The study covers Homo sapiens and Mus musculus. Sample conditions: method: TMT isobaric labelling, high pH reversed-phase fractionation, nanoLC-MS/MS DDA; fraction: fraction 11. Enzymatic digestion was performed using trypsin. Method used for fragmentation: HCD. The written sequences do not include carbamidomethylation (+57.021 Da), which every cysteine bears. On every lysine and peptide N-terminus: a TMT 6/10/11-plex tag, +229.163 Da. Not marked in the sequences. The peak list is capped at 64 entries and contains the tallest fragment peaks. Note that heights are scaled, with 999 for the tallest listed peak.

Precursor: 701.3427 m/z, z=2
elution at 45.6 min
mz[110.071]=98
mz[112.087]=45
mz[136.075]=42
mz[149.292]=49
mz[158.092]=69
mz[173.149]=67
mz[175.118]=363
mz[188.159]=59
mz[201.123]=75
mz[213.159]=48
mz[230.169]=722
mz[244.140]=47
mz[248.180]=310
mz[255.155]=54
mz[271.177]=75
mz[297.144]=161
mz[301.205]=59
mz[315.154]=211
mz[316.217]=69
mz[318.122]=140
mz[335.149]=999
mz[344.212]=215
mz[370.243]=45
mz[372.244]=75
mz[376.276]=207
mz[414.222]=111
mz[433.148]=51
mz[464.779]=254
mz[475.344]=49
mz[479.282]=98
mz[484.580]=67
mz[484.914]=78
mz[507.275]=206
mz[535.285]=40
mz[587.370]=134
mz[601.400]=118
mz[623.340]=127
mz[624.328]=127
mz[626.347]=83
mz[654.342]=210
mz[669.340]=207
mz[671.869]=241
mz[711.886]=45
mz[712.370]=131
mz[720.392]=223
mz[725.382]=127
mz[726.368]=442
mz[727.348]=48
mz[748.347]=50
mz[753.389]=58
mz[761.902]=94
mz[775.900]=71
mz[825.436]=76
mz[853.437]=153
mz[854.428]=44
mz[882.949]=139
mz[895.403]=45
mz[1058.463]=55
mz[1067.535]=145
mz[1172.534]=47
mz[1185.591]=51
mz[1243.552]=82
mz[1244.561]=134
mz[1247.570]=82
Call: NYFAQVDCR (confidence 0.99)
Modified residues: only the fixed ones | Error: -0.1 ppm | Share of listed intensity explained: 43% | Backbone bonds with an ion: 7 of 8 | From protein: Anaphase-promoting complex subunit 5 (Anapc5, Q8BTZ4) | Position in protein: 684-692 | Protein's organism: Mus musculus | Neutral mass: 1400.671 Da
Interpreted peaks: 335.149 y(2), 230.169 whole tag, 175.118 y(1), 344.212 b(1), 654.342 b(3), 507.275 b(2), 853.437 b(5), 1067.535 b(7), 318.122 y(2)-NH3, 725.382 b(4), 479.282 a(2), 626.347 a(3), 316.217 a(1), 158.092 y(1)-NH3, 1058.463 y(8), 433.148 y(3)-NH3, 112.087 imm(R-NH3), 895.403 y(7), 136.075 imm(Y)